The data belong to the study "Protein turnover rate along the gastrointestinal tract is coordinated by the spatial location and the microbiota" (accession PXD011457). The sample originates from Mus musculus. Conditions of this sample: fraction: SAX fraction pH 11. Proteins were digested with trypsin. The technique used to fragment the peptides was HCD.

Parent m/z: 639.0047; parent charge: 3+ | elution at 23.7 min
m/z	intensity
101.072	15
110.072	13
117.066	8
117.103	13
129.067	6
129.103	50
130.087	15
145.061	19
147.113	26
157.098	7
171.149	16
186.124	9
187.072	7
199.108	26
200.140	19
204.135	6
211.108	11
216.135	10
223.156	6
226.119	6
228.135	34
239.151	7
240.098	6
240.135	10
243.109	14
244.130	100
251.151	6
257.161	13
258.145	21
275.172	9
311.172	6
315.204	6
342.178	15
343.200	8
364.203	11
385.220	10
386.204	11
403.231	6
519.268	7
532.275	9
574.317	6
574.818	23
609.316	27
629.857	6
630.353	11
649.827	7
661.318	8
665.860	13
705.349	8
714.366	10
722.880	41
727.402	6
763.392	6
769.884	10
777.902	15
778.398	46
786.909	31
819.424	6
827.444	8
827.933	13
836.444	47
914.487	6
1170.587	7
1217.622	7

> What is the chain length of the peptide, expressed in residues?
Residues: 17.

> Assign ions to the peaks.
{"y1+ +K": 147.113, "y2+ +Q": 275.172, "y3+ +Q": 403.231, "y4+ +E": 532.275, "y5+ +E": 661.318, "y10+": 1217.622, "y10++": 609.316, "y11++ +I": 665.860, "y12++ +N": 722.880, "y13++ +Q": 786.909, "y14++ +V": 836.444, "y16++ +GV": 914.487, "b2+ +SG": 145.061, "b3+ +V": 244.130, "b4+ +V": 343.200, "y1-H2O+": 129.103, "y1-NH3+": 130.087, "y2-H2O+": 257.161, "y2-NH3+": 258.145, "y3-H2O+": 385.220, "y3-NH3+": 386.204, "y12-NH3++": 714.366, "y13-H2O++": 777.902, "y13-NH3++": 778.398, "y14-H2O++": 827.444, "y14-NH3++": 827.933, "b3-H2O+": 226.119, "a2+": 117.066, "a3+": 216.135, "a4+": 315.204, "int(GV)": 157.098, "int(VQ-CO)": 200.140, "int(VQ)": 228.135, "int(QN)": 243.109, "int(VQN)": 342.178, "Imm-Q": 101.072}

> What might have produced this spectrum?
SGVVQNIGQRSKEEQQK
Estimated confidence: firm

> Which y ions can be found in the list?
y1, y2, y3, y4, y5, y10, y11, y12, y13, y14 and y16.

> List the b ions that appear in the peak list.
b2, b3 and b4.

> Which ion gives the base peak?
At m/z 244.130: b3+, corresponding to the first 3 residues (SGV), charge 1+.